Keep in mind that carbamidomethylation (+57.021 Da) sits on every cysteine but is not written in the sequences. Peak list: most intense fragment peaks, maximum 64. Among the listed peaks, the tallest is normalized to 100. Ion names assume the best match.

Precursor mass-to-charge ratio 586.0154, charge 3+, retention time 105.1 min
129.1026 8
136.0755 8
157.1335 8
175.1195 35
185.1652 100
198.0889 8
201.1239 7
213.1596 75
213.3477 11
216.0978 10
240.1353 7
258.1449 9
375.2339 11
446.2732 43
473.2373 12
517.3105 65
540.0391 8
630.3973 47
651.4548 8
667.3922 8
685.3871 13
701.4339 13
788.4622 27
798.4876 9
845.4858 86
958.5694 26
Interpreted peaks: 175.1195 (y1); 375.2339 (y3); 446.2732 (y4); 517.3105 (y5); 630.3973 (y6); 701.4339 (y7); 788.4622 (y8); 845.4858 (y9); 958.5694 (y10); 213.1596 (b2); 685.3871 (b8); 798.4876 (b9); 185.1652 (a2); 198.0889 (SGA-H2O internal); 201.1239 (IS internal); 216.0978 (SGA internal); 240.1353 (ISG-H2O internal); 258.1449 (ISG internal)
Candidates:
#1 IVISGASGLIGSALAASLR (fairly high)
#2 IVISGASGLIGSALASALR (very low)
Modifications: none
Molecular formula: C77H138N22O24
Calculated monoisotopic mass: 1755.0254 Da
Share of listed intensity explained: 89%
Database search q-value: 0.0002
Measured neutral mass: 1755.024 Da

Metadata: Source organism: Microbacterium sp. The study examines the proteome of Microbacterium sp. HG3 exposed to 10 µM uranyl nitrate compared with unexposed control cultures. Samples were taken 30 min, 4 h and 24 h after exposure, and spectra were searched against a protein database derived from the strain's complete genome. Digested with trypsin. The experiment used Q Exactive HF as its mass spectrometer.